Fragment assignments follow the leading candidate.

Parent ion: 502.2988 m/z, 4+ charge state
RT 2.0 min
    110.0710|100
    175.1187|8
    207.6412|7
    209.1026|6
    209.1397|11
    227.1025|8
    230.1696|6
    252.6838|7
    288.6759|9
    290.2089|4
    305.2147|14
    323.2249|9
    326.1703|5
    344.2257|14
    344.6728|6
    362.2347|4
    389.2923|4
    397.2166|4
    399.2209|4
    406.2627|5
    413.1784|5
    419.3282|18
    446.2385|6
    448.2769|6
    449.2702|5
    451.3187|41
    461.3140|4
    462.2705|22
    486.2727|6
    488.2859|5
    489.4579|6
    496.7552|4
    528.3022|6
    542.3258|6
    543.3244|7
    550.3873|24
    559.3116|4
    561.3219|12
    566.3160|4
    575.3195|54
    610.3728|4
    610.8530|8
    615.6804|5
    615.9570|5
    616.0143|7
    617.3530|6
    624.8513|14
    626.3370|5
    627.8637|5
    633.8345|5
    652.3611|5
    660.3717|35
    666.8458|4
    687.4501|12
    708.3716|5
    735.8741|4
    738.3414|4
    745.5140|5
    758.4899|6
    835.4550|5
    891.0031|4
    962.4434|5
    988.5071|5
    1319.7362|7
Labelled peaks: 110.0710 Imm-H, 209.1026 int. AH, 227.1025 int. PE, 288.6759 b2++, 305.2147 intact tag, 326.1703 int. PEV, 344.2257 y3++, 397.2166 b4-NH3++, 451.3187 y1, 461.3140 b1, 462.2705 b5++, 486.2727 b10+++, 542.3258 y7++, 550.3873 y2, 559.3116 b2-NH3, 566.3160 b7-H2O++, 575.3195 b7++, 624.8513 b8++, 660.3717 b9++, 687.4501 y3, 758.4899 y4, 1319.7362 b9
Match: [+304.2071]-RDHPLPEVAHVK[+304.2071] - 0.99
PTMs: a TMTpro tag on the N-terminus and a TMTpro tag on K12; Chemical formula: C78[13C]14H150N22[15N]4O23; Cleavages seen: 8 of 11; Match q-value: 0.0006; Protein's organism: Homo sapiens

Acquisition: Sample: Homo sapiens. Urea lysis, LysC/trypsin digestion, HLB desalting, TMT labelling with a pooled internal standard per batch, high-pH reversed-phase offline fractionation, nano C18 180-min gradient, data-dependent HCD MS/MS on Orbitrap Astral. Experimental condition: run type: fraction series; material: spinal cord tissue; extract: high-pH reversed-phase peptide fraction; fraction: 87. For digestion, trypsin was used. The mass spectrometer used was Orbitrap Astral, with HCD as the fragmentation method.